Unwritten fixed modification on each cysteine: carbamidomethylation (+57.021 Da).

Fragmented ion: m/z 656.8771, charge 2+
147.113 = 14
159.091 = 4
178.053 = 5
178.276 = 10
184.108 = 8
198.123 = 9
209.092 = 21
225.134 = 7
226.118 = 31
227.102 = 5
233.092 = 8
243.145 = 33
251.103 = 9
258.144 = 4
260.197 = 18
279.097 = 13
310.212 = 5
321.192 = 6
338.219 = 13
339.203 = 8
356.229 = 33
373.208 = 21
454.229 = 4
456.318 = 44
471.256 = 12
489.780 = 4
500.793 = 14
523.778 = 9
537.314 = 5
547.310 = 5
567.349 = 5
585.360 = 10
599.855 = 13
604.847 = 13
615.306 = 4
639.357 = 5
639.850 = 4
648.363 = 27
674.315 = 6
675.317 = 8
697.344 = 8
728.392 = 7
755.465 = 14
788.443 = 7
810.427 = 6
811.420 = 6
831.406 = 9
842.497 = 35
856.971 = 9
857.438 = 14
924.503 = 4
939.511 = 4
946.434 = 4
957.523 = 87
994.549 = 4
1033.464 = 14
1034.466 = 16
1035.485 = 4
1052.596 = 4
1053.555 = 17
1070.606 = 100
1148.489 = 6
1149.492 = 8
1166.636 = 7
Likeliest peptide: NKLDSGIEPVLK
Match confidence: 0.99
Formula: C58H101N15O19; Calculated mass: 1311.7398 Da; Error: -0.1 ppm; Matched intensity: 69%; Bonds covered: 10 of 11; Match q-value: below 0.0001; Source protein: Breast cancer type 2 susceptibility protein (BRCA2, P51587); Organism: Homo sapiens; Residues the ladder does not order: P9-V10
Labelled peaks: 147.113 (y1); 260.197 (y2); 456.318 (y4); 585.360 (y5); 755.465 (y7); 842.497 (y8); 957.523 (y9); 1070.606 (y10); 599.855 (y11++); 243.145 (b2); 356.229 (b3); 471.256 (b4); 615.306 (b6); 728.392 (b7); 857.438 (b8); 1053.555 (b10); 1166.636 (b11); 567.349 (y5-H2O); 939.511 (y9-H2O); 1052.596 (y10-H2O); 225.134 (b2-H2O); 226.118 (b2-NH3); 338.219 (b3-H2O); 339.203 (b3-NH3); 454.229 (b4-NH3); 648.363 (p-NH3++); 209.092 (internal EP-H2O); 227.102 (internal EP); 258.144 (internal SGI); 310.212 (internal PVL)

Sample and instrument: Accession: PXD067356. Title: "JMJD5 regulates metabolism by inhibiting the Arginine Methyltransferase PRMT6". The study covers Homo sapiens and Mus musculus. The sample: genotype: JMJD5 catalytically dead mutant. The sample was digested using trypsin. Fragmentation by HCD; spectra measured on Orbitrap Fusion Lumos.